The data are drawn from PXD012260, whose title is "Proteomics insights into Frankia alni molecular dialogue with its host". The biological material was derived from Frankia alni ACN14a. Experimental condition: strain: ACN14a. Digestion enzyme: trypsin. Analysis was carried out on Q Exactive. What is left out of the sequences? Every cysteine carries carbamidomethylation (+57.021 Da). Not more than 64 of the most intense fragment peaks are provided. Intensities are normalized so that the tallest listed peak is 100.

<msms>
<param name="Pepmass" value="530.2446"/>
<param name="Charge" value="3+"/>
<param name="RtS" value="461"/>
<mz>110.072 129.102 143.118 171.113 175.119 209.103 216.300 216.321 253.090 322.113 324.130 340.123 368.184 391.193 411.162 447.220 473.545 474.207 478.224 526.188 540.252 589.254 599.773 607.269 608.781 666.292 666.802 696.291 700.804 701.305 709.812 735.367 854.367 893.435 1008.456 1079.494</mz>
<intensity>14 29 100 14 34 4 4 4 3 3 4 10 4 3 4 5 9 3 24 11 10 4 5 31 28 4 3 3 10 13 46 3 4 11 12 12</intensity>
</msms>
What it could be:
* GISDHADGTKESTDR (prob. 99%)
Elemental formula: C62H101N21O28; Monoisotopic mass: 1587.7125 Da; Mass error: -0.3 ppm; Protein: Nucleoside phosphorylase domain-containing protein (FRAAL3911, Q0RIW1); Location: 183-197; Protein's organism: Frankia alni; Precursor neutral mass: 1587.712 Da; Stretches of unproven order: G1-I2, G8-T9, T13-D14
Identified fragments: 175.119 y_1, 391.193 y_3, 478.224 y_4, 607.269 y_5, 735.367 y_6, 368.184 y_6^2, 893.435 y_8, 447.220 y_8^2, 1008.456 y_9, 1079.494 y_10, 540.252 y_10^2, 608.781 y_11^2, 666.292 y_12^2, 709.812 y_13^2, 473.545 y_13^3, 171.113 b_2, 696.291 b_7, 854.367 b_9, 599.773 b_12^2, 589.254 y_5-H2O, 700.804 y_13-H2O^2, 701.305 y_13-NH3^2, 143.118 a_2, 209.103 int(HA), 322.113 int(SDH-H2O), 324.130 int(DHA), 340.123 int(SDH), 411.162 int(SDHA), 110.072 imm H